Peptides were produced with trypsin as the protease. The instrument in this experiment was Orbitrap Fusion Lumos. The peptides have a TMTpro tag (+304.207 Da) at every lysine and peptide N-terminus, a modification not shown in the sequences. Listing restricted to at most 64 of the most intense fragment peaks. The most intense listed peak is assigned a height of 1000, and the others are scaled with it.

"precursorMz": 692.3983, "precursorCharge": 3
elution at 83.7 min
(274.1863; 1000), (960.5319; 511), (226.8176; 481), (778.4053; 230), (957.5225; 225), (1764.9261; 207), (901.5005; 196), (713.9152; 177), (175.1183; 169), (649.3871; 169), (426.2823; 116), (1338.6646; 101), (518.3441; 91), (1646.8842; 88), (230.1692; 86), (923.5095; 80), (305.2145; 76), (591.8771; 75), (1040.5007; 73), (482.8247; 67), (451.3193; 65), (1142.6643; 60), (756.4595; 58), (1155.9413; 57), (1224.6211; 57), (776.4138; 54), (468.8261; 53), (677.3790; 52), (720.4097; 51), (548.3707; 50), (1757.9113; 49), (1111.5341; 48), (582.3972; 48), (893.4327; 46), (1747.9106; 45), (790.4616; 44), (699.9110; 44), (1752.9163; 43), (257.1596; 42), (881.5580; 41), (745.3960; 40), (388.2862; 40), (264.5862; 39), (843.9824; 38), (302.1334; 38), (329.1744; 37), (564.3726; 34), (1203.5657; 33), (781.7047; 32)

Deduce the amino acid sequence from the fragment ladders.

The precursor is at m/z 692.3983, its charge is 3+, and its neutral mass is 2074.173 Da.

Start at 19.018 (water plus a proton) and follow the y series from the C-terminus:
y1 175.1183: +156.1005 = R
y2 274.1863: +99.0680 = V
y(n) 778.4053: +504.2190 = a gap of unknown composition
y(n) 893.4327: +115.0274 = D
y(n) 1040.5007: +147.0680 = F
y(n) 1111.5341: +71.0334 = A
y(n) 1224.6211: +113.0870 = L/I
y(n) 1338.6646: +114.0435 = N
MH+ exceeds the last y ion by 736.52, corresponding to K(+304.21) with the terminal +304.21

Partial sequence: KNLAFD[504.2190]VR. Read L as L or I.

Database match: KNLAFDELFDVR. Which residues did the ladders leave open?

The gap of 504.2190 is ELFD, calculated 504.222.
The whole peptide comes to 2074.171 Da, against 2074.173 measured.

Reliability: almost certain
Fragment annotation:
  175.1183 y1+
  274.1863 y2+
  778.4053 y6+
  893.4327 y7+
  1040.5007 y8+
  1111.5341 y9+
  1224.6211 y10+
  1338.6646 y11+
  426.2823 b2++
  482.8247 b3++
  518.3441 b4++
  591.8771 b5++
  649.3871 b6++
  713.9152 b7++
  843.9824 b9++
  901.5005 b10++
  257.1596 y2-NH3+
  305.2145 tag ion